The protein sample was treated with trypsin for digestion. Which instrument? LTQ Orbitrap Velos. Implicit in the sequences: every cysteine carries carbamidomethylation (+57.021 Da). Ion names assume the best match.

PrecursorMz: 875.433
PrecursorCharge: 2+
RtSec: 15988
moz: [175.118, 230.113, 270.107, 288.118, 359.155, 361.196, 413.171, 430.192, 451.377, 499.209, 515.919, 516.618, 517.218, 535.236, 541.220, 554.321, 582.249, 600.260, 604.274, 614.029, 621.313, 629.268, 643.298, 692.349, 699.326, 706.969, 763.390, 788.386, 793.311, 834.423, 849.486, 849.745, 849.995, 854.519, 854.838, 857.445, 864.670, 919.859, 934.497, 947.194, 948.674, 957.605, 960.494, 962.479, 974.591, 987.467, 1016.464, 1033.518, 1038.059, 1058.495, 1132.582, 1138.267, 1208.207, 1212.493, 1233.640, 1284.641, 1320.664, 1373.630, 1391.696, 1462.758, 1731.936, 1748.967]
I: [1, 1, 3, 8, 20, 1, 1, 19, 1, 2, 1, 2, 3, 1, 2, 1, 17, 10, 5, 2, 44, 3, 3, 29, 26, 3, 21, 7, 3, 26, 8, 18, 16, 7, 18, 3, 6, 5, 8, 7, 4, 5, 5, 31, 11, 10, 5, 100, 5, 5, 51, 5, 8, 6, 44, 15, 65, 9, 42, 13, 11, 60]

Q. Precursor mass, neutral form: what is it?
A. Evaluating 2 × (m/z − 1.00728) gives 1748.851 Da.

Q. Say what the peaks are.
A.
175.118  y1
361.196  y2
621.313  y4
692.349  y5
763.390  y6
834.423  y7
962.479  y8
1033.518  y9
1132.582  y10
1233.640  y11
1320.664  y12
1391.696  y13
1462.758  y14
288.118  b3
359.155  b4
430.192  b5
517.218  b6
788.386  b9
987.467  b11
1058.495  b12
270.107  b3-H2O
499.209  b6-H2O
600.260  b7-H2O
699.326  b8-H2O
230.113  SAA internal

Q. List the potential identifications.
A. [+42.0106]-SSAAASTVAQAAAPYWR 0.99

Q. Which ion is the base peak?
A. m/z 1033.518 corresponds to y9, i.e. the last 9 residues (AQAAAPYWR), charge 1+.

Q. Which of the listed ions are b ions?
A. b3, b4, b5, b6, b9, b11 and b12.

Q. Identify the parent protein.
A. Uncharacterized protein (LOC112283598, A9U091), residues 2 to 18.

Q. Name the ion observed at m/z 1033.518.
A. m/z 1033.518 = y9; the last 9 residues (AQAAAPYWR), charge 1+.